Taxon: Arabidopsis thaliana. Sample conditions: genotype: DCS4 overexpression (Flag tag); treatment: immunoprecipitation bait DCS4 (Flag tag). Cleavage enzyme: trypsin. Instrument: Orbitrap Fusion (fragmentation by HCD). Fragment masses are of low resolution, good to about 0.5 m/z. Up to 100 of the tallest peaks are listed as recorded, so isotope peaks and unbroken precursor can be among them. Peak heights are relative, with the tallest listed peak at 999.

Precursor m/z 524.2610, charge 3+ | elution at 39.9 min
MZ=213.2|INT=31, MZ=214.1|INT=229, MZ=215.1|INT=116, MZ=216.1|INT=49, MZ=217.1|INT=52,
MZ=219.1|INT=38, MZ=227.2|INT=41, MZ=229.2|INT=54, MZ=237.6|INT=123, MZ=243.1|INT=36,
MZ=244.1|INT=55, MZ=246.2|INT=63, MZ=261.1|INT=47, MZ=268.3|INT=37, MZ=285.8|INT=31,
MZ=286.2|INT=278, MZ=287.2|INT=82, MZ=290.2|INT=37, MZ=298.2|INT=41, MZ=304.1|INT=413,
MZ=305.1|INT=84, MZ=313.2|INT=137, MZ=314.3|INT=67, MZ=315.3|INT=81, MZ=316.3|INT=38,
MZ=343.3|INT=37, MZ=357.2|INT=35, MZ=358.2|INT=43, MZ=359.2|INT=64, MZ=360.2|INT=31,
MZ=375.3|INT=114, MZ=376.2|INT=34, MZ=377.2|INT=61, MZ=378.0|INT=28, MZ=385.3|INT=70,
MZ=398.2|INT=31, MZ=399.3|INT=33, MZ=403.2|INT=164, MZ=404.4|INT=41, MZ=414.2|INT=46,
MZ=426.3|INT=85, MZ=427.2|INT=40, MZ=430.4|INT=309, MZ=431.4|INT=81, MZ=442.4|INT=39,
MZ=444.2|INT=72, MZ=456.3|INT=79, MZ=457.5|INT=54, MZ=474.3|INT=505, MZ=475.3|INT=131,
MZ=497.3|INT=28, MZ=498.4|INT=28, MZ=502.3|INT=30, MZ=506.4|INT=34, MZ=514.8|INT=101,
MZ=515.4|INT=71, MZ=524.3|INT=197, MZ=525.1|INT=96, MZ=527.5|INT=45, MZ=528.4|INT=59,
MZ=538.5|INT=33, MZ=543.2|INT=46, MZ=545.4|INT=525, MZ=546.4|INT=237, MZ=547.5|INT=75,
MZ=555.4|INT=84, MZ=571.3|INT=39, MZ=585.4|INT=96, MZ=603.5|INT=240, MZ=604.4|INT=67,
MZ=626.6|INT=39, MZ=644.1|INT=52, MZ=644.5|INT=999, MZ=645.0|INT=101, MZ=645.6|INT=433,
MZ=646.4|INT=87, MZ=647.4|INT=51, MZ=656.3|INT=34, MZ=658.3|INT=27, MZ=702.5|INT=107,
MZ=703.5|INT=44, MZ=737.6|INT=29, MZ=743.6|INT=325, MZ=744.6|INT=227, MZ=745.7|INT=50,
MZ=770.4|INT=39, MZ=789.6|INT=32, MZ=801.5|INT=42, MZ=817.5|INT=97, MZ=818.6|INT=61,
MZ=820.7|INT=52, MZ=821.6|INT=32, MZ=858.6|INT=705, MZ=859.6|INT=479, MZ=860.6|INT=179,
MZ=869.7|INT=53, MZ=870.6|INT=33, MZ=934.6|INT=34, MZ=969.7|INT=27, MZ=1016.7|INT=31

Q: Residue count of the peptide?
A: 14 amino acid residues.

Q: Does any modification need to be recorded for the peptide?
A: None.

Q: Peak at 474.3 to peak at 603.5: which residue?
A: Observed 129.2, residue mass 129.0, matched to glutamate (E).

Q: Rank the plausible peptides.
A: VNVIEAQDVEPSDR
Assignment confidence: 0.99
Next best: none close

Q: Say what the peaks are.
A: 474.3 y4, 603.5 y5, 214.1 b2, 313.2 b3, 475.3 y4 M+1, 237.6 y4²⁺, 702.5 y6, 817.5 y7, 585.4 y5-H2O, 426.3 b4, 555.4 b5, 604.4 y5 M+1, 377.2 y3, 818.6 y7 M+1, 869.7 b8, 703.5 y6 M+1, 626.6 b6, 290.2 y2, 870.6 b8 M+1

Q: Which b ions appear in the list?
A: b2, b3, b4, b5, b6 and b8.

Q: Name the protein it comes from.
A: FT-interacting protein 1 (FTIP1, Q9FL59), residues 221 to 234.

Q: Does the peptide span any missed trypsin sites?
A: The peptide contains none.

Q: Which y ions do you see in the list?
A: y2, y3, y4, y5, y6 and y7.